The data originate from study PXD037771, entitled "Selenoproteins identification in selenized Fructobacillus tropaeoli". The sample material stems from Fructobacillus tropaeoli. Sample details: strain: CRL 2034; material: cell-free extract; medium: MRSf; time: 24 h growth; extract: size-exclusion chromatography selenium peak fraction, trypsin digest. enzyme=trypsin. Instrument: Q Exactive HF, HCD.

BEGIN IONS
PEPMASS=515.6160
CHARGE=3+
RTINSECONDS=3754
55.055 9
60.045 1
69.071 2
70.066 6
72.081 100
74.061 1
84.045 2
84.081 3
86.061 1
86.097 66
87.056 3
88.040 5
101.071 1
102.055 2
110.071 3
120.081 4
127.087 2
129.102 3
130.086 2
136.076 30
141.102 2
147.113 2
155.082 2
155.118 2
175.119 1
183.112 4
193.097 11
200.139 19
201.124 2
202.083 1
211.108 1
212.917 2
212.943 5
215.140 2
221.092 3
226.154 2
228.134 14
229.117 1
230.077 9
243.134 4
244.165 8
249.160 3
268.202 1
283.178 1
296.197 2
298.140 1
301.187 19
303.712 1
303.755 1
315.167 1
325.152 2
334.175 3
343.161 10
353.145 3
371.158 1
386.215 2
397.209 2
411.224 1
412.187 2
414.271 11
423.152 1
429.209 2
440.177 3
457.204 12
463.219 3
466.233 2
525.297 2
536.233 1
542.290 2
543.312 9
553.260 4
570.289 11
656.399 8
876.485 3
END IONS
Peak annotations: 147.113 (y(1) +K) | 74.061 (y(1)++) | 244.165 (y(2) +P) | 301.187 (y(3) +G) | 414.271 (y(4) +I) | 543.312 (y(5) +E) | 656.399 (y(6) +I) | 876.485 (y(8) +GY) | 228.134 (b(2) +NI) | 343.161 (b(3) +D) | 457.204 (b(4) +N) | 570.289 (b(5) +L) | 129.102 (y(1)-H2O) | 130.086 (y(1)-NH3) | 226.154 (y(2)-H2O) | 283.178 (y(3)-H2O) | 211.108 (b(2)-NH3) | 325.152 (b(3)-H2O) | 440.177 (b(4)-NH3) | 553.260 (b(5)-NH3) | 87.056 (a(1)) | 200.139 (a(2)) | 315.167 (a(3)) | 429.209 (a(4)) | 542.290 (a(5)) | 127.087 (int(GP-CO)) | 155.082 (int(GP)) | 193.097 (int(GY-CO)) | 201.124 (int(ID-CO)) | 202.083 (int(DN-CO)) | 215.140 (int(IE-CO)) | 221.092 (int(GY)) | 229.117 (int(ID)) | 230.077 (int(DN)) | 243.134 (int(IE)) | 334.175 (int(GYI)) | 397.209 (int(EIGP)) | 463.219 (int(GYIE)) | 70.066 (P immonium) | 72.081 (V immonium) | 84.045 (E-H2O immonium) | 84.081 (K-NH3 immonium) | 86.097 (L/I immonium) | 88.040 (D immonium) | 102.055 (E immonium) | 136.076 (Y immonium)
Peptide call: NIDNLVGYIEIGPK
How sure: very high, 99%
Alternative assignments: none found
Molecular formula: C70H113N17O22; Calculated mass: 1543.8246 Da; Backbone bonds with an ion: 11 of 13; Order not shown by the fragments: N1-I2, G7-Y8